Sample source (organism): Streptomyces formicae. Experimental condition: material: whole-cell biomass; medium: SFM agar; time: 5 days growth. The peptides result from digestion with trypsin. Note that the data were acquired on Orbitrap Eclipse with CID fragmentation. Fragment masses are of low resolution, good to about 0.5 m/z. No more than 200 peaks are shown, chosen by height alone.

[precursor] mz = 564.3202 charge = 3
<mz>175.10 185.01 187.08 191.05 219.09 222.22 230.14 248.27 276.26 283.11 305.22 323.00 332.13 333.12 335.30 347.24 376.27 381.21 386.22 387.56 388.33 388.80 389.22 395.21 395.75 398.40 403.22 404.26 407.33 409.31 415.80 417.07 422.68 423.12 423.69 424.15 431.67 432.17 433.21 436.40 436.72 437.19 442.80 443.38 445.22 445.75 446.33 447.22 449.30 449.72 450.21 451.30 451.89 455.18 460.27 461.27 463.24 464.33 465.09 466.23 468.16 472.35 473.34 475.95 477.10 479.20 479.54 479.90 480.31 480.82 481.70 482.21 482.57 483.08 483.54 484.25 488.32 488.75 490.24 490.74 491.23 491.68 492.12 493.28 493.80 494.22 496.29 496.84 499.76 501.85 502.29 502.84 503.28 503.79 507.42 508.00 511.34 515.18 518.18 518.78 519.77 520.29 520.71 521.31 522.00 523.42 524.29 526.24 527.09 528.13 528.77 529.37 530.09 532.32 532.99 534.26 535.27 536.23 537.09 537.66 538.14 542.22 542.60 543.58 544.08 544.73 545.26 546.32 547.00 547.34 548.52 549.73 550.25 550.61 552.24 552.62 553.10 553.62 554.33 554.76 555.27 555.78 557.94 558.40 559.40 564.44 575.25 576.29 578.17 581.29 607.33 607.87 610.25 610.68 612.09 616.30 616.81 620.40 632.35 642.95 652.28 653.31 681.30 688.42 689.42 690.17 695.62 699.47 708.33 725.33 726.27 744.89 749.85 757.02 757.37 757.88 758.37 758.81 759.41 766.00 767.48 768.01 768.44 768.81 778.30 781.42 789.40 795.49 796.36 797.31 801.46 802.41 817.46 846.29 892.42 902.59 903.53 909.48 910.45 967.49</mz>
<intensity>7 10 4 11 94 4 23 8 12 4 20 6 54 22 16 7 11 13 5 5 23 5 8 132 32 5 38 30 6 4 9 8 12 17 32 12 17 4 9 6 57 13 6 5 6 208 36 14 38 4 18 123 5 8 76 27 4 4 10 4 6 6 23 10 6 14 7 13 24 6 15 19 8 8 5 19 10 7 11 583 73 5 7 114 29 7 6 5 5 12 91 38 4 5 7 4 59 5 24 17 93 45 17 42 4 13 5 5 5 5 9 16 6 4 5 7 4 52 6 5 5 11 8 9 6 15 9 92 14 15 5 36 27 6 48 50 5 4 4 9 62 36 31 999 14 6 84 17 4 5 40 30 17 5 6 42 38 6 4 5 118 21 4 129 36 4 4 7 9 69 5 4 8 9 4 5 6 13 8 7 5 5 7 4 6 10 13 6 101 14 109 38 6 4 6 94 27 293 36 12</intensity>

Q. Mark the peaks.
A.
m/z 460.27: y4
m/z 575.25: y5 +D
m/z 688.42: y6 +I
m/z 801.46: y7 +L
m/z 902.59: y8 +T
m/z 520.29: y9 2+ +H
m/z 652.28: b3 +(tmtpro)-AFE
m/z 395.21: b4 2+ +H
m/z 445.75: b5 2+ +T
m/z 502.29: b6 2+ +L
m/z 616.30: b8 2+ +ID
m/z 493.28: b6-H2O 2+
m/z 558.40: precursor-H2O 3+
m/z 461.27: y4 M+1
m/z 576.29: y5 M+1
m/z 653.31: b3 M+1
m/z 689.42: y6 M+1
m/z 802.41: y7 M+1
m/z 903.53: y8 M+1

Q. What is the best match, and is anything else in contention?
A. (tmtpro)-AFEHTLIDALTR
Est. probability: 99%